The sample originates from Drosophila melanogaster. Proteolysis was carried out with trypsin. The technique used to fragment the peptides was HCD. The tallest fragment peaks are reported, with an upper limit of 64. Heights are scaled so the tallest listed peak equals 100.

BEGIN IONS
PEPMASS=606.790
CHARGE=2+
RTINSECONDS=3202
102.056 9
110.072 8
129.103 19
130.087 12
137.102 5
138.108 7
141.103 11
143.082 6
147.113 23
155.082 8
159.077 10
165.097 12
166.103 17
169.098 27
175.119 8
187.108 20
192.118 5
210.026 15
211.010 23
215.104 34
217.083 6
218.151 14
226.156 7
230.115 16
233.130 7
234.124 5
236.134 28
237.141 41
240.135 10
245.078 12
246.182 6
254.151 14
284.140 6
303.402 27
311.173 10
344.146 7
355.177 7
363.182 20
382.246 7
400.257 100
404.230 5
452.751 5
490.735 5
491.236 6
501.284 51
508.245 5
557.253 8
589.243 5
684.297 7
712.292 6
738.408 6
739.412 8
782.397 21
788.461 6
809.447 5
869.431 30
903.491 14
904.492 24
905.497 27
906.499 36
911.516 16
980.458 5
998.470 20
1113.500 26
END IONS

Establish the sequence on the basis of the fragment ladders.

Precursor: m/z 606.790; charge: 2+; neutral mass: 1211.565 Da.

The y series is read from the C-terminus and starts from water plus a proton (19.018):
y1 147.113: +128.095 = K
y2 218.151: +71.038 = A
y3 404.230: +186.079 = W
y4 501.284: +97.054 = P
y 782.397: +281.113 = unidentified residues
y 869.431: +87.034 = S
y 998.470: +129.039 = E
y 1113.500: +115.030 = D
Interval from the last y ion to the full peptide (MH+): 99.07 = V

Beginning at a proton (1.007), read the b ions from the N-terminus:
b2 215.104: +214.097 = maybe D + V; order not shown
b3 344.146: +129.042 = E
b 712.292: +368.146 = unidentified residues

The steps fix VDES[281.113 Da]PWAK, where a mass stands for residues that they leave open.

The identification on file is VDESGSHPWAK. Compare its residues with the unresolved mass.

The gap of 281.113 is GSH, calculated 281.112.
Peptide mass: 1211.557 Da (calculated).

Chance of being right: 0.99
Interpreted peaks: {"147.113": "y1", "218.151": "y2", "404.230": "y3", "501.284": "y4", "782.397": "y7", "869.431": "y8", "998.470": "y9", "1113.500": "y10", "557.253": "y10(2+)", "215.104": "b2", "344.146": "b3", "712.292": "b7", "129.103": "y1-18", "130.087": "y1-17", "980.458": "y9-18", "490.735": "y9-18(2+)", "187.108": "a2", "684.297": "a7", "355.177": "internal PWA", "102.056": "imm. E", "110.072": "imm. H"}